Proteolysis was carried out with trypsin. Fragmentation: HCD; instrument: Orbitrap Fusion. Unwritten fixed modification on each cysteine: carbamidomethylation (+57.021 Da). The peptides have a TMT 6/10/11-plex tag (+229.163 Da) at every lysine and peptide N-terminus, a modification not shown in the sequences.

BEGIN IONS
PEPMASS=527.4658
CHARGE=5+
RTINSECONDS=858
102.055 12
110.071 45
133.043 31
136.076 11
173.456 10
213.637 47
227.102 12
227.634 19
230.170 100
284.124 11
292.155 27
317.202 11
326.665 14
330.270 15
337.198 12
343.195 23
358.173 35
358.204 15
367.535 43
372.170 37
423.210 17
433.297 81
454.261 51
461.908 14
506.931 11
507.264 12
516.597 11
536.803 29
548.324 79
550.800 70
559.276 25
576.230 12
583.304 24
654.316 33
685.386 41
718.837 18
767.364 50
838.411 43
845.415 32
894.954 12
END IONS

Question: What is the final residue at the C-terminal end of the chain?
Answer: Lysine (K).

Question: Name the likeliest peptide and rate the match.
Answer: SHECKPEGYEICHDGK (99%)

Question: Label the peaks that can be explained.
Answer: imm. E 102.055, imm. H 110.071, imm. C(cam) 133.043, imm. Y 136.076, PE internal 227.102, b2^2+ 227.634, cleaved tag 230.170, PEG internal 284.124, b3^2+ 292.155, b1 317.202, y4^2+ 343.195, b5^3+ 367.535, b4^2+ 372.170, y5^2+ 423.210, y2 433.297, b2 454.261, b8^3+ 461.908, y3 548.324, b5^2+ 550.800, b10^3+ 559.276, PEGYE internal 576.230, b3 583.304, y9^2+ 654.316, y4 685.386, y10^2+ 718.837, y11^2+ 767.364, b10^2+ 838.411, y5 845.415, b11^2+ 894.954